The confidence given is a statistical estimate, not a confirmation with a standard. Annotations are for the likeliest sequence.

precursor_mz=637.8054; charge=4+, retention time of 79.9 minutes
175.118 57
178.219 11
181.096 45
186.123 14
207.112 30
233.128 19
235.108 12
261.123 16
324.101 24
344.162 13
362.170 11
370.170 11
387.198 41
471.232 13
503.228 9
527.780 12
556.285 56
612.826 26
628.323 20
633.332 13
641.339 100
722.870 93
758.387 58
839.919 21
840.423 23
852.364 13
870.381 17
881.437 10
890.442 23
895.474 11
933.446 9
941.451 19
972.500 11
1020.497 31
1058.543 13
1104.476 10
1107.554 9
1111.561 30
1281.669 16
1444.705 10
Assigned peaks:
- y1 +R, 175.118
- y3 +PD, 387.198
- y5 +FV, 633.332
- y7 +NH(+57.02), 941.451
- y7(2+), 471.232
- y9 +GL, 1111.561
- y9(2+), 556.285
- y10(2+) +L, 612.826
- y11 +G, 1281.669
- y11(2+), 641.339
- y12(2+) +Y, 722.870
- y13(2+) +A, 758.387
- y14(2+) +Y, 839.919
- y15(2+) +T, 890.442
- y17(2+) +PY, 1020.497
- b2 +YC(+57.02), 324.101
- b7, 870.381
- b9 +YA, 1104.476
- y3-NH3, 370.170
- y15-H2O(2+), 881.437
- b7-H2O, 852.364
- int. GK, 186.123
- int. YA-CO, 207.112
- int. PY-CO, 233.128
- int. YA, 235.108
- int. PY, 261.123
- int. PYT-H2O, 344.162
- int. PYT, 362.170
- y14(2+) iso1, 840.423
Peptide: YC(+57.02)GKPYTYAYGLGLNH(+57.02)FVPDR (prob. 75%)
Precursor neutral mass: 2547.192 Da

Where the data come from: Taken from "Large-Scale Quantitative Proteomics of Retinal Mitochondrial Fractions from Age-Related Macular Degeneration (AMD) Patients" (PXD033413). The origin of the sample is Homo sapiens. Recorded for this sample: material: retinal pigment epithelium, organelle-enriched fraction; clinical group: no AMD (Minnesota Grading System stage 1). Enzyme used for proteolysis: trypsin. MS/MS acquired on Orbitrap Fusion Lumos.